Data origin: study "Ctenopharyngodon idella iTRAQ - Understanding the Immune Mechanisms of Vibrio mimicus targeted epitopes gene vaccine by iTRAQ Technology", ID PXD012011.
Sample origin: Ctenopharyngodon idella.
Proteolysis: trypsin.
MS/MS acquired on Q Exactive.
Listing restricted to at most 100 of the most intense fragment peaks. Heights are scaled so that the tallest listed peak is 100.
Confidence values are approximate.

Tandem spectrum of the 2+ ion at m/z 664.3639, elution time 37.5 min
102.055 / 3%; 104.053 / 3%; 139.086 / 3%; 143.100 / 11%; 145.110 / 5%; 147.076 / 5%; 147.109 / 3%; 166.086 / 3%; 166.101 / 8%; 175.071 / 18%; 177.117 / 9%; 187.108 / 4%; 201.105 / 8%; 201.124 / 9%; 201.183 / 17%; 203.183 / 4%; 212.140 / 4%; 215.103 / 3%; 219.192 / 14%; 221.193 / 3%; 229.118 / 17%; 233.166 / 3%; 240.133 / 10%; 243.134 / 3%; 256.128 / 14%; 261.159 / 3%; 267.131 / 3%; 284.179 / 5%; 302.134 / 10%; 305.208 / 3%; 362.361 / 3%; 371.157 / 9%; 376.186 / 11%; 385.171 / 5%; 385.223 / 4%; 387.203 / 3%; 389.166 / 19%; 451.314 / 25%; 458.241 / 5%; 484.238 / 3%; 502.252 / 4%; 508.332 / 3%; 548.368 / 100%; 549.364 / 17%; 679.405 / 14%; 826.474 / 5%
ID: SSVDLFMPK(+304.21)
Confidence: 99%
Modified residues: an iTRAQ 8-plex tag on K9
Monoisotopic mass: 1326.7160 Da
Explained intensity: 65%
Bond coverage: 6 of 8
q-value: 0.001
Precursor neutral mass: 1326.713 Da
Stretches of unproven order: V3-D4
Ions assigned:
  104.053 immonium M
  147.076 a2
  175.071 b2
  187.108 internal SV
  201.124 internal DL-CO
  215.103 internal VD
  229.118 internal DL
  233.166 internal LF-CO
  256.128 b3-H2O
  261.159 internal LF
  302.134 internal SVD
  305.208 cleaved tag
  371.157 b4-H2O
  376.186 internal DLF
  389.166 b4
  451.314 y1
  484.238 b5-H2O
  502.252 b5
  548.368 y2
  679.405 y3
  826.474 y4